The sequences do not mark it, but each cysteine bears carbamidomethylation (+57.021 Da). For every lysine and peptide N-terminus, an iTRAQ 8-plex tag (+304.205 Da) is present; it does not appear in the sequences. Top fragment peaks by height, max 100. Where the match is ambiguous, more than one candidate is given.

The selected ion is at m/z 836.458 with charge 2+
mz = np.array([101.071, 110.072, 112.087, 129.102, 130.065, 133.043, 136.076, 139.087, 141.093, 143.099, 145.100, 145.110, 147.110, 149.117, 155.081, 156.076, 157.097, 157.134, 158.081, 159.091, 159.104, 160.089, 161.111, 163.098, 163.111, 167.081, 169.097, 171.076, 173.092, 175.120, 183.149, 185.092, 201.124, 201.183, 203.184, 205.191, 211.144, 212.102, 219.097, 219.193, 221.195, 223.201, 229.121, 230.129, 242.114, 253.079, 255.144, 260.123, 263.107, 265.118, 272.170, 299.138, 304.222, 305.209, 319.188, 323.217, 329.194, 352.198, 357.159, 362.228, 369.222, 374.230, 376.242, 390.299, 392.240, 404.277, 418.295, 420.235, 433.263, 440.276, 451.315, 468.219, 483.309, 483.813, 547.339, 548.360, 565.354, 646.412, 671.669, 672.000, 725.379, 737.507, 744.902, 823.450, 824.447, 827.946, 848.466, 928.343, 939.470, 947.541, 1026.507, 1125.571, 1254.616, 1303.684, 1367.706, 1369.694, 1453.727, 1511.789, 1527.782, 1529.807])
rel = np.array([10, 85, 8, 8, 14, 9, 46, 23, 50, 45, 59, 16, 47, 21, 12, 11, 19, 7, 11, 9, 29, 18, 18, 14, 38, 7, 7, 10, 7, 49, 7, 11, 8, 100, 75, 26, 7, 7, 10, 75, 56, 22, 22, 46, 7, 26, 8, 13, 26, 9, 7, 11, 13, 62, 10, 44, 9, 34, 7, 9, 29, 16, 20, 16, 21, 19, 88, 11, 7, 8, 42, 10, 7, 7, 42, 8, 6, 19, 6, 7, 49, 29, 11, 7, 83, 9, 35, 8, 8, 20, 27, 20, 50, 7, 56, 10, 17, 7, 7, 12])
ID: IEVSDVPMQPPR [99%]
Molecular formula: C66[13C]7H122N19[15N]O22S
Backbone bonds with an ion: 9 of 11
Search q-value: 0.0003
Order taken from the database: P7-Q9
Fragment assignments: 175.120 [y1] | 272.170 [y2] | 369.222 [y3] | 725.379 [y6] | 824.447 [y7] | 939.470 [y8] | 1026.507 [y9] | 1125.571 [y10] | 1254.616 [y11] | 418.295 [b1] | 547.339 [b2] | 646.412 [b3] | 848.466 [b5] | 947.541 [b6] | 1303.684 [b9] | 255.144 [y2-17] | 352.198 [y3-17] | 390.299 [a1] | 827.946 [p-17^2] | 357.159 [int. PMQ] | 101.071 [immonium Q] | 112.087 [immonium R-17]

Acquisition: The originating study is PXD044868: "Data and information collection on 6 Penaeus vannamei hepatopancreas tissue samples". Source species: Penaeus vannamei. Hepatopancreas protein extraction, iTRAQ labelling of pooled subgroups (3 per group), LC-MS/MS on a Q Exactive HF. Sample conditions: material: hepatopancreas; treatment: white spot syndrome virus infection; time: 12 h post infection. Proteins were proteolysed with trypsin. The spectra were recorded on Q Exactive HF.